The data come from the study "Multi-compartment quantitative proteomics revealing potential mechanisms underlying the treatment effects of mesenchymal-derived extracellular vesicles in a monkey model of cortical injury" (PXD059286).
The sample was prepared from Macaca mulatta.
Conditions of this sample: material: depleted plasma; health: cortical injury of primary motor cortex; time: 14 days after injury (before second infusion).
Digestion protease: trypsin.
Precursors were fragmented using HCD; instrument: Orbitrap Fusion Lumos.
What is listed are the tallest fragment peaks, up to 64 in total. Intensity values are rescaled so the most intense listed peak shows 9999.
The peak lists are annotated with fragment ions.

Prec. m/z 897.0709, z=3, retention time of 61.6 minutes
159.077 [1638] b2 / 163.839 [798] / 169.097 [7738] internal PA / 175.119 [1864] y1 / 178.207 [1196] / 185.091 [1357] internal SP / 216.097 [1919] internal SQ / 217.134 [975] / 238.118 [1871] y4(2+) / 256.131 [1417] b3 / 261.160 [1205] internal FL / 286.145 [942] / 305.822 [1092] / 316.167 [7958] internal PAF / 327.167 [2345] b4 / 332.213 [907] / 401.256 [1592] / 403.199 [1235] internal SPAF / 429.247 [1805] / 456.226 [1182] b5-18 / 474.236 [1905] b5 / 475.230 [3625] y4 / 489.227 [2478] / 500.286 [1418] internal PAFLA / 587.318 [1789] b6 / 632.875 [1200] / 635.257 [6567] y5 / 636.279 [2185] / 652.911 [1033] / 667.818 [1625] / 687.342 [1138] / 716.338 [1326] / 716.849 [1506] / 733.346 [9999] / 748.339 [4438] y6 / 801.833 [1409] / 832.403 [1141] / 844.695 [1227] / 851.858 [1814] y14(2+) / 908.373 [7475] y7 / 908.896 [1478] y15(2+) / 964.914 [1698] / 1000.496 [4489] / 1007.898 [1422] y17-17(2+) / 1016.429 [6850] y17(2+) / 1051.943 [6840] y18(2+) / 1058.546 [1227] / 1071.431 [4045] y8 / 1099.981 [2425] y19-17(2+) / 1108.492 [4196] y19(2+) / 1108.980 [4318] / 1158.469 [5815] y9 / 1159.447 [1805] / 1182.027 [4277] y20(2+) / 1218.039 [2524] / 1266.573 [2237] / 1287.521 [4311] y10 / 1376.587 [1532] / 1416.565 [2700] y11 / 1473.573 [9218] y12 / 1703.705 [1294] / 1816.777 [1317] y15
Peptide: ASPAFLASQNTKGEESYC(+57.02)IC(+57.02)GNER
Reliability: confident
Modified residues: carbamidomethylation on C18 and carbamidomethylation on C20; Molecular formula: C111H173N33O41S2; Theoretical neutral mass: 2688.1908 Da; Precursor error: +0.0 ppm; From protein: PZP alpha-2-macroglobulin like (LOC100430319, A0A1D5QF45); Position in protein: 837-860; Residues whose order the peaks leave open: A1-S2, S8-Q9, T11-K12, G21-E23